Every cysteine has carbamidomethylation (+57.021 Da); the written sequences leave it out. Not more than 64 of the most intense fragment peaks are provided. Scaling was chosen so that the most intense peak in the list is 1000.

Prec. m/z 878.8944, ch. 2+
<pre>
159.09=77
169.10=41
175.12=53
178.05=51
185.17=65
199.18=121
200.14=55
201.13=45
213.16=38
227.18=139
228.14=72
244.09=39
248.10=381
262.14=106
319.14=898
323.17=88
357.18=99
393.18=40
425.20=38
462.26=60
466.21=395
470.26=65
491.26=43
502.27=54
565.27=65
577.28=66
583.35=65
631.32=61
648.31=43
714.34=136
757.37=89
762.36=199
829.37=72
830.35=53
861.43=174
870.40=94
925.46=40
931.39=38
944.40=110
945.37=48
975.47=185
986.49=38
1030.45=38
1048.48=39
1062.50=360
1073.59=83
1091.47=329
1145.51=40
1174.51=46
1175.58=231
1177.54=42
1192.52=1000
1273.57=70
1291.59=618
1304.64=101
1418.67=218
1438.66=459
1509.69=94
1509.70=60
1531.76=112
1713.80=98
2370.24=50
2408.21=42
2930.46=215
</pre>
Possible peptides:
1) [+43.0058]-GFAFVTFDDHDTVDK | 90%
Mods: carbamylation on the N-terminus
Precursor error: +0.1 ppm
Matched intensity: 56%
Source protein: Heterogeneous nuclear ribonucleoprotein A3 (HNRNPA3, P51991)
Precursor neutral mass: 1755.774 Da
Assigned peaks:
- internal-VT, 201.13
- b2, 248.10
- y2, 262.14
- b3, 319.14
- y4, 462.26
- b4, 466.21
- b5, 565.27
- y5, 577.28
- b6-H2O, 648.31
- y6, 714.34
- y7, 829.37
- y8, 944.40
- y9, 1091.47
- y10-H2O, 1174.51
- y10, 1192.52
- y11-H2O, 1273.57
- y11, 1291.59
- y12, 1438.66
- y13, 1509.69

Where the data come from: The sample is from Homo sapiens. Enzyme: trypsin. Acquisition was done on Orbitrap Exploris 480. Processing: isotope clusters collapsed and converted to charge 1; other peaks left as measured.